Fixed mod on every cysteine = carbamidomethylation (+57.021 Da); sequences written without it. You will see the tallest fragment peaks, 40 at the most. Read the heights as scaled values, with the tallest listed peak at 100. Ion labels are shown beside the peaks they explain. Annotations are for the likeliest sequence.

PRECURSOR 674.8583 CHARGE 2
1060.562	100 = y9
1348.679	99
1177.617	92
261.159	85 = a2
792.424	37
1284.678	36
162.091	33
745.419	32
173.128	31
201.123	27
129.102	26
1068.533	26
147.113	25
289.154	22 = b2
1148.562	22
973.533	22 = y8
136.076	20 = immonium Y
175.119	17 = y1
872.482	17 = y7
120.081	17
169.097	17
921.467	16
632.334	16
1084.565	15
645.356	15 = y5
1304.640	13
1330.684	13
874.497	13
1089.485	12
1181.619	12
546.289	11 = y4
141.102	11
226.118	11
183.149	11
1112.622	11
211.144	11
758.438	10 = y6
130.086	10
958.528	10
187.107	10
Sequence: [+26.0157]-VYSTNLVEIER
ID confidence: favoured
Neutral mass: 1347.702 Da

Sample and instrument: The sample originates from Nicotiana benthamiana. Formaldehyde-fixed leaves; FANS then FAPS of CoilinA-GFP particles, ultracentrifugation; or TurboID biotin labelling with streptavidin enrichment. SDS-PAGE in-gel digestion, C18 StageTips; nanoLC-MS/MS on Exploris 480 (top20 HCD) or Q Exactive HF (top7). Experimental condition: material: leaf nuclear fractions and isolated Cajal bodies; extract: fluorescence-activated sorted nuclei and particles, crosslink reversed; method: label-free, Orbitrap Exploris 480, top20 HCD; pooled peak list. The digestion used trypsin. Where isotope peaks gave a fragment's charge, it was converted to its singly charged m/z.